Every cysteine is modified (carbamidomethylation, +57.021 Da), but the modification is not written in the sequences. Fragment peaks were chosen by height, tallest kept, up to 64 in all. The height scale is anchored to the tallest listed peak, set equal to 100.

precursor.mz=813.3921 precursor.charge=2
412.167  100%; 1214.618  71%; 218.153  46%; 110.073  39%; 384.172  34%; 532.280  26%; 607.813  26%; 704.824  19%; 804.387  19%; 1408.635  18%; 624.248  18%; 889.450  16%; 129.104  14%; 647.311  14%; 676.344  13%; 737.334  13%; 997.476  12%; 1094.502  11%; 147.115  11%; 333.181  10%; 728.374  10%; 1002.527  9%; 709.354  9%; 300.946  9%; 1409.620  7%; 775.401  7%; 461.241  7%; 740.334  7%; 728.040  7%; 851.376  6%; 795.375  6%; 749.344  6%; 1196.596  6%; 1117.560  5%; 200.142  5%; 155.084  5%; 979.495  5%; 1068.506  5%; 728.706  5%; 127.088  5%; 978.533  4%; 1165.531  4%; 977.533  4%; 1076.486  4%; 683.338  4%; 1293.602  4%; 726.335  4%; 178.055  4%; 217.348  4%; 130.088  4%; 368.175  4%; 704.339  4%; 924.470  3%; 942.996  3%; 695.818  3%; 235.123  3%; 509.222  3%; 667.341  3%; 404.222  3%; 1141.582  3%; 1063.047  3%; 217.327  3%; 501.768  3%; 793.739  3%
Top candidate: [Gln->pyro-Glu]-QYHPDINKDAGADAK
Reliability: 99%
PTMs: cyclisation to pyroglutamate on the N-terminus | Molecular formula: C70H104N20O25 | Theoretical neutral mass: 1624.7481 Da | Precursor error: +13.2 ppm | Explained intensity: 81% | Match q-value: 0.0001 | Source protein: Chaperone protein DnaJ (dnaJ, A0A1D2LEQ7) | Measured neutral mass: 1624.770 Da
Annotated peaks: 110.073: H immonium; 129.104: y1-H2O; 130.088: y1-NH3; 147.115: y1; 200.142: y2-H2O; 218.153: y2; 235.123: int. HP; 333.181: y3; 384.172: a3; 404.222: y4; 412.167: b3; 461.241: y5; 501.768: y10(2+); 509.222: b4; 532.280: y6; 607.813: y12(2+); 624.248: b5; 647.311: y7; 667.341: y13-H2O(2+); 676.344: y13(2+); 695.818: b13-H2O(2+); 704.824: b13(2+); 737.334: b6; 740.334: b14(2+); 775.401: y8; 804.387: precursor-H2O(2+); 851.376: b7; 889.450: y9; 1002.527: y10; 1076.486: b9-H2O; 1094.502: b9; 1117.560: y11; 1165.531: b10; 1196.596: y12-H2O; 1214.618: y12; 1293.602: b12; 1408.635: b13

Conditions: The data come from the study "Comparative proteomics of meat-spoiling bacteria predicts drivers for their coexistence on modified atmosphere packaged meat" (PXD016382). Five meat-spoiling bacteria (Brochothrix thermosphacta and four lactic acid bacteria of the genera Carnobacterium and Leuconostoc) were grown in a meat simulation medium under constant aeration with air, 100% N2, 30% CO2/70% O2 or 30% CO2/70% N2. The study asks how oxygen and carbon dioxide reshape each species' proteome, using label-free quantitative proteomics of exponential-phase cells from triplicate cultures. Experimental condition: material: bacterial cells; medium: meat simulation medium; time: exponential growth phase. The protein sample was treated with trypsin for digestion. Setup: Q Exactive HF-X, HCD.